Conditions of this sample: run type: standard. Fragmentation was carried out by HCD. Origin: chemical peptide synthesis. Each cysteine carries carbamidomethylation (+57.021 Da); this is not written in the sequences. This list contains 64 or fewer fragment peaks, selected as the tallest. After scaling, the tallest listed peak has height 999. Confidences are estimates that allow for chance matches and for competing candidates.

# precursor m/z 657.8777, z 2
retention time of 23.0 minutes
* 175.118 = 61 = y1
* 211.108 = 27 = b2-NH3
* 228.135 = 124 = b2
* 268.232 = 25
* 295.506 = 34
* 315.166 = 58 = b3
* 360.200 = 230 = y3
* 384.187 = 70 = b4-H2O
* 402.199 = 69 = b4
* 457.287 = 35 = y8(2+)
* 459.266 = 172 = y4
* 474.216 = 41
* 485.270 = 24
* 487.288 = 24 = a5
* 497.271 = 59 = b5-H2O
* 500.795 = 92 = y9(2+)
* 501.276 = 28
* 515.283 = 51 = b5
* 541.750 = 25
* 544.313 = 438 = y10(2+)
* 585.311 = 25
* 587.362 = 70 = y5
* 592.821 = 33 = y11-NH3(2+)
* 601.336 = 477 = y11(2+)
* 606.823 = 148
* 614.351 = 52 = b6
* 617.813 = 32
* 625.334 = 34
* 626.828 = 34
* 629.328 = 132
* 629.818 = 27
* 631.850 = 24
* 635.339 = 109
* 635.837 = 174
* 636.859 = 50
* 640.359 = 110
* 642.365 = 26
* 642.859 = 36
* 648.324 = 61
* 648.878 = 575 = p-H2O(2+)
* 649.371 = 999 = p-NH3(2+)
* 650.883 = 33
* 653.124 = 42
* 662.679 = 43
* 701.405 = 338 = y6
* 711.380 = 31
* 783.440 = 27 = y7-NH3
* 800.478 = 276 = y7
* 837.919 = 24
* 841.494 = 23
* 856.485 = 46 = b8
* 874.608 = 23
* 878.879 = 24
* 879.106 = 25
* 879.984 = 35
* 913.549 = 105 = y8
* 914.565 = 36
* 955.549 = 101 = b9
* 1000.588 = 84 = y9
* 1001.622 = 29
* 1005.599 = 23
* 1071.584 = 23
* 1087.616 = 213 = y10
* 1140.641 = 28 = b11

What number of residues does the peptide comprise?
12 residues.

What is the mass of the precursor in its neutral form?
Neutral mass: 1313.741 Da; formula: (m/z − 1.00728) × 2.

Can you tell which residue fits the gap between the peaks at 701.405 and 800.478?
The residue mass of valine (V) is 99.068, which matches the gap of 99.073.

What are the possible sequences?
INSSLVNKVGQR, probability 99%

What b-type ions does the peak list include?
b2, b3, b4, b5, b6, b8, b9 and b11.

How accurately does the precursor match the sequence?
From the calculated m/z, 657.8781, an error of -0.5 ppm follows.